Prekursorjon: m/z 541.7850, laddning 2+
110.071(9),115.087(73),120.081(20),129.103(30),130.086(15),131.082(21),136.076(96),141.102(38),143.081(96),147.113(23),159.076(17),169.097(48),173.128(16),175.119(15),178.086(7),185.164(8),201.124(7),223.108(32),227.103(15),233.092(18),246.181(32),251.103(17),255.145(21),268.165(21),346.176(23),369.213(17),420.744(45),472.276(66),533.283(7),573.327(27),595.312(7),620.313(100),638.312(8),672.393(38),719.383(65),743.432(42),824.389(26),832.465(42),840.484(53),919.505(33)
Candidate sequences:
1) YSLVSNFPR, 99%
Mass error: -0.2 ppm
Bond coverage: 6 of 8
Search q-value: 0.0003
Ion assignments:
- 120.081: F immonium
- 136.076: Y immonium
- 175.119: y_1
- 223.108: a_2
- 233.092: b_2-H2O
- 251.103: b_2
- 255.145: y_2-NH3
- 346.176: b_3-H2O
- 533.283: y_4
- 620.313: y_5
- 719.383: y_6
- 832.465: y_7
- 919.505: y_8

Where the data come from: For digestion, trypsin was used. Instrument of acquisition: Q Exactive.